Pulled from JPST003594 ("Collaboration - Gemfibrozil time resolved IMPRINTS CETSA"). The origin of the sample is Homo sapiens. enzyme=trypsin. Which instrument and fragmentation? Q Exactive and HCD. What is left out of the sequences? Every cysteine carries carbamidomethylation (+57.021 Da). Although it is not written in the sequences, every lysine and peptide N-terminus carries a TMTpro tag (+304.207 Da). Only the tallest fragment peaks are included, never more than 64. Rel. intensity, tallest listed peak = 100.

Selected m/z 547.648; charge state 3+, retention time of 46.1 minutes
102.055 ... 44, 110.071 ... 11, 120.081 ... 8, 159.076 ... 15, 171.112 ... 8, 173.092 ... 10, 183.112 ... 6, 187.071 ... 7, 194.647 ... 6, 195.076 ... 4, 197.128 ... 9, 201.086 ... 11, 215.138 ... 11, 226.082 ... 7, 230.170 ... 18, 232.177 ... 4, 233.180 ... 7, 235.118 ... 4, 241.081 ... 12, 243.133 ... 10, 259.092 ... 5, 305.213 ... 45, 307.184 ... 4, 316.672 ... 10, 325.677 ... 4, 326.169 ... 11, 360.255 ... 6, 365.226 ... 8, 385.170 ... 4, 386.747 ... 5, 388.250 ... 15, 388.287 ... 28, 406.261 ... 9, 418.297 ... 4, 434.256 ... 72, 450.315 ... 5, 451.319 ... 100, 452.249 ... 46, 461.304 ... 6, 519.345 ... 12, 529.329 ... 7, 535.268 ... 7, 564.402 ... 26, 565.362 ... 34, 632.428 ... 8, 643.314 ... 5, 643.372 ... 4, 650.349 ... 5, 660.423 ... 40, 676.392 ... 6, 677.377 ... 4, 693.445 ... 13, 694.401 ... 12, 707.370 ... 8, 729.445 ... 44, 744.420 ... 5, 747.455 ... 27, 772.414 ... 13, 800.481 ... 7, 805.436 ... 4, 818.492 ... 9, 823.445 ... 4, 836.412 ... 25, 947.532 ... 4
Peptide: ELLSAEENK - 99%
Modifications: only the fixed ones
Formula: C59[13C]14H123N13[15N]4O24
Monoisotopic mass: 1639.9278 Da
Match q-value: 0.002
Protein match: SAFB-like transcription modulator (SLTM, Q9NWH9)
Taxon: Homo sapiens
Order not fixed by the main ion series: none
Peak labels:
451.319,y_1
565.362,y_2
694.401,y_3
823.445,y_4
434.256,b_1
660.423,b_3
747.455,b_4
818.492,b_5
947.532,b_6
676.392,y_3-H2O
677.377,y_3-NH3
805.436,y_4-H2O
529.329,b_2-H2O
729.445,b_4-H2O
800.481,b_5-H2O
406.261,a_1
519.345,a_2
632.428,a_3
159.076,internal SA
173.092,internal AE-CO
201.086,internal AE
241.081,internal EE-H2O
259.092,internal EE
102.055,E immonium
305.213,intact tag